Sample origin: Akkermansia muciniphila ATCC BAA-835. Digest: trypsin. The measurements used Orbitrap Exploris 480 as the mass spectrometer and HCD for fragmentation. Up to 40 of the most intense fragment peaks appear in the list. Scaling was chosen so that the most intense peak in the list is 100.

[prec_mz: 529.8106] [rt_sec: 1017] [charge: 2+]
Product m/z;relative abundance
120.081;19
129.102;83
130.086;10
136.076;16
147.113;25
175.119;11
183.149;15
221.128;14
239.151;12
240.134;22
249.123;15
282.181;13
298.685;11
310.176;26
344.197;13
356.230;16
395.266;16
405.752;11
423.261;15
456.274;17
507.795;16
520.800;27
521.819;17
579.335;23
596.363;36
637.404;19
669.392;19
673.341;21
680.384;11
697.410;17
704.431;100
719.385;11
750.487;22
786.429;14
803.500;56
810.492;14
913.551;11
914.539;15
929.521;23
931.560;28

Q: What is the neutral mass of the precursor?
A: 1057.607 Da, calculated as (m/z − 1.00728) × 2.

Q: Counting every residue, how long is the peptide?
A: Its length is 9 residues.

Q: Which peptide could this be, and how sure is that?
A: FTLTPARPR
Probability correct: 99%

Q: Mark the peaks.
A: 120.08 = immonium F, 175.12 = y1, 221.13 = a2, 249.12 = b2, 298.69 = y5^2, 344.20 = b3-H2O, 405.75 = y7^2, 456.27 = y8^2, 520.80 = precursor-H2O^2, 579.34 = y5-NH3, 596.36 = y5, 680.38 = y6-NH3, 697.41 = y6, 810.49 = y7
Likely interfering peptide: KQVPAILYK (2+), giving 147.11 = y1, 310.18 = y2, 356.23 = b3, 423.26 = y3, 637.40 = b6, 704.43 = y6, 750.49 = b7, 803.50 = y7, 913.55 = b8, 931.56 = y8